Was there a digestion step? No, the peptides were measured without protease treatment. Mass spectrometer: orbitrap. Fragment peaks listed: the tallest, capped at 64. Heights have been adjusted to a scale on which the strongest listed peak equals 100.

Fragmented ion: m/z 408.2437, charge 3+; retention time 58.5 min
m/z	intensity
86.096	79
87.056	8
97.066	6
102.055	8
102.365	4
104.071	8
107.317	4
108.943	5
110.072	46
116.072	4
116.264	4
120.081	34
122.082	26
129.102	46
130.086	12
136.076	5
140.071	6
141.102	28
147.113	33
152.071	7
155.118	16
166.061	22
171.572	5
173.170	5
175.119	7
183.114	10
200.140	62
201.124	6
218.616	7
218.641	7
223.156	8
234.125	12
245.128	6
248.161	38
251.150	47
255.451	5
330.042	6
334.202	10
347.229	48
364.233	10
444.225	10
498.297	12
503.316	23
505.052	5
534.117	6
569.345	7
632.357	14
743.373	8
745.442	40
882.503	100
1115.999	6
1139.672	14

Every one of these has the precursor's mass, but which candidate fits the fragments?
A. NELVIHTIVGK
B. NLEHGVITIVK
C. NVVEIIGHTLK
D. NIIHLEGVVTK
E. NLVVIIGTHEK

The answer is D. Totals of matched b and y ions: 1 for A, 2 for B, 2 for C, 8 for D and 2 for E.

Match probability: 99%
Ions assigned: 86.096 is imm L/I, 87.056 is a1, 102.055 is imm E, 110.072 is imm H, 116.072 is y2-NH3 2+, 129.102 is y1-H2O, 130.086 is y1-NH3, 147.113 is y1, 183.114 is int(VT-H2O), 200.140 is a2, 201.124 is int(VT), 223.156 is int(IH-CO), 248.161 is y2, 251.150 is int(IH), 347.229 is y3, 364.233 is int(IIH), 498.297 is y9 2+, 503.316 is y5, 632.357 is y6, 745.442 is y7, 882.503 is y8